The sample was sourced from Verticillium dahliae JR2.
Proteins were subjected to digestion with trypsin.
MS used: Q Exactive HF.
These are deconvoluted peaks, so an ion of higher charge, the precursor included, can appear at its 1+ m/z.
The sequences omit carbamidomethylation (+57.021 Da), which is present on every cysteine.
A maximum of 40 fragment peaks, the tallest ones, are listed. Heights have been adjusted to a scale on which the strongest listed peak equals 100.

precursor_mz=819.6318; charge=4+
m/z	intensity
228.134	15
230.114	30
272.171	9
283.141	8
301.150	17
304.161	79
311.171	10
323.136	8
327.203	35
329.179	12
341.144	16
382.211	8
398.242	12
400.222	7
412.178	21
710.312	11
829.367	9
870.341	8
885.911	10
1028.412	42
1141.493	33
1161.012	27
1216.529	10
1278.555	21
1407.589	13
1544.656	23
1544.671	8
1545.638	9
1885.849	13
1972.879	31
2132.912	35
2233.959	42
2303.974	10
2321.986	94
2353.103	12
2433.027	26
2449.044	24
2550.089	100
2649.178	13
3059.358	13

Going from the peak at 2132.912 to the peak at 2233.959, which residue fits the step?
The spacing of 101.047 matches threonine (T), whose residue mass is 101.048.

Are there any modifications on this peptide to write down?
Modifications to report: none.

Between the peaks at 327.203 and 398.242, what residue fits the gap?
The distance between the peaks is 71.039, which fits the residue mass of alanine (A), 71.037.

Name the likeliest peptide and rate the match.
#1 VVQATGAVTQSTCSDILHEHLGTCGSFDER [99%]

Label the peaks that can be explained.
228.134 [int. VQ] | 230.114 [int. TQ] | 283.141 [int. QAT-H2O] | 301.150 [int. QAT] | 304.161 [y2] | 311.171 [int. VTQ-H2O] | 327.203 [b3] | 329.179 [int. VTQ] | 398.242 [b4] | 400.222 [int. VQAT] | 710.312 [y6] | 829.367 [y14 2+] | 870.341 [y7] | 885.911 [y15 2+] | 1028.412 [y9] | 1141.493 [y10] | 1161.012 [y20 2+] | 1216.529 [y21-NH3 2+] | 1278.555 [y11] | 1407.589 [y12] | 1544.656 [y13] | 1885.849 [y16] | 1972.879 [y17] | 2132.912 [y18] | 2233.959 [y19] | 2303.974 [y20-NH3] | 2449.044 [y21] | 2550.089 [y22] | 2649.178 [y23] | 3059.358 [y28-H2O]

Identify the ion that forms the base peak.
The peak at m/z 2550.089 is the ion y22, which here means the last 22 residues (TQSTCSDILHEHLGTCGSFDER), charge 1+.

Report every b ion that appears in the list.
b3 and b4.

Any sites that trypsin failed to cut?
Missed cleavages: none.